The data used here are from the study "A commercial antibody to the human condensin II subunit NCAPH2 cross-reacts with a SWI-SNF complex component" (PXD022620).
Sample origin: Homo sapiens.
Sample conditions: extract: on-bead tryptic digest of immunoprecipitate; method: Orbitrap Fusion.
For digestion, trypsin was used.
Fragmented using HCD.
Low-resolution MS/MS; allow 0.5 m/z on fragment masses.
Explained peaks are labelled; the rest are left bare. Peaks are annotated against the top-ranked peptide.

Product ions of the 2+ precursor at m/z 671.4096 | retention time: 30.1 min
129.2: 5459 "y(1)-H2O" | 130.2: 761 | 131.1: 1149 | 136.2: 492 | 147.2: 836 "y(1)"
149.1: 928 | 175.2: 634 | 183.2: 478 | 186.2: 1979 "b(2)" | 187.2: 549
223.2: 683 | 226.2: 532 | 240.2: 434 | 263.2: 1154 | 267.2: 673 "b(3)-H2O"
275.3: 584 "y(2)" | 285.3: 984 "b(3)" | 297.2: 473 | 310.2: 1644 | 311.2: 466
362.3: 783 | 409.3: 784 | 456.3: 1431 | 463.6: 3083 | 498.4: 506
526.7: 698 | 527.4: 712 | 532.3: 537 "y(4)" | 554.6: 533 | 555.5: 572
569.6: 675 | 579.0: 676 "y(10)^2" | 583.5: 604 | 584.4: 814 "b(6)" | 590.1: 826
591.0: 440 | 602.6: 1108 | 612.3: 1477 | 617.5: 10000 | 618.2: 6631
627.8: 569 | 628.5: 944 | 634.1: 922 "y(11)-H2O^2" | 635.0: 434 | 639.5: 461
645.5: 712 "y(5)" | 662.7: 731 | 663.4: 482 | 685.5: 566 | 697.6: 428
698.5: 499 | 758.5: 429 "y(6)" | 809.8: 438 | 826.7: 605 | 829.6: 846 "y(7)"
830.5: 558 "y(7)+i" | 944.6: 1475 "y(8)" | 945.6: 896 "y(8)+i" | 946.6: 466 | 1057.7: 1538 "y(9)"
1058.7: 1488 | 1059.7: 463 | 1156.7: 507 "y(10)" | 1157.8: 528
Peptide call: GKVLDAIIQEKK [99%]
Mods: none
Elemental formula: C60H108N16O18
Monoisotopic mass: 1340.8028 Da
Intensity explained: 29%
Cleavages seen: 9 of 11
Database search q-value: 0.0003
Protein match: Structural maintenance of chromosomes protein 4 (SMC4, Q9NTJ3)
Location: 597-608
Taxon: Homo sapiens